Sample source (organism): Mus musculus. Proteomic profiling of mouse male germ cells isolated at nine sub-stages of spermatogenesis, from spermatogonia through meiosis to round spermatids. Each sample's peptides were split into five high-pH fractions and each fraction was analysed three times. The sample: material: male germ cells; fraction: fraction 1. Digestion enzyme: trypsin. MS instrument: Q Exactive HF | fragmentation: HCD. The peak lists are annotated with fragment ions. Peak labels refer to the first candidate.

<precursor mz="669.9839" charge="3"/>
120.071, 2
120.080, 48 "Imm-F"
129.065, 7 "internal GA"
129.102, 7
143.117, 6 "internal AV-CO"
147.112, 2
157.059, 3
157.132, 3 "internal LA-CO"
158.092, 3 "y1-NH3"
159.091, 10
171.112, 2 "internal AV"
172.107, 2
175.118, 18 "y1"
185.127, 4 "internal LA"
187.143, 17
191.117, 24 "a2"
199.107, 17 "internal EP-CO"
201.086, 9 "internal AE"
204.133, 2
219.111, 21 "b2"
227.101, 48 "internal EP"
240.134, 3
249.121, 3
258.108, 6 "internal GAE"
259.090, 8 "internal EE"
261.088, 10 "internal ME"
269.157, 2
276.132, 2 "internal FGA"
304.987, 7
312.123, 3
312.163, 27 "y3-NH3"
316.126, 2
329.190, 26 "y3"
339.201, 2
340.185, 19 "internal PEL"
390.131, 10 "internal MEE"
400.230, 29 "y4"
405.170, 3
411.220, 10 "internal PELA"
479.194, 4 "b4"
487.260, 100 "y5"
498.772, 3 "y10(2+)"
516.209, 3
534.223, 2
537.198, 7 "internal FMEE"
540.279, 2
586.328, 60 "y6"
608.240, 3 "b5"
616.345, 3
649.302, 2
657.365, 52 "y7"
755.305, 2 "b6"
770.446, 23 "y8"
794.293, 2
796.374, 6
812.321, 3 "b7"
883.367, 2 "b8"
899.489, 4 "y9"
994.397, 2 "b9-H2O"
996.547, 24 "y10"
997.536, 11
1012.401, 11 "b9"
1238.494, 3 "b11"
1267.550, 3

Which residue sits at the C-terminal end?
That is arginine (R).

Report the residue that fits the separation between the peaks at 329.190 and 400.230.
A difference of 71.040 is observed; it matches alanine (A), residue mass 71.037.

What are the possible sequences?
1) AFMEEFGAEPELAVSAPGR (confidence 99%)

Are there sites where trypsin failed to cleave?
Missed sites: 0.

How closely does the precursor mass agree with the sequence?
Expected m/z 669.9875; deviation -5.4 ppm.

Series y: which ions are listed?
y1, y3, y4, y5, y6, y7, y8, y9 and y10.

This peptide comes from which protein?
Galactokinase (Galk1, Q9R0N0), residues 19 to 37.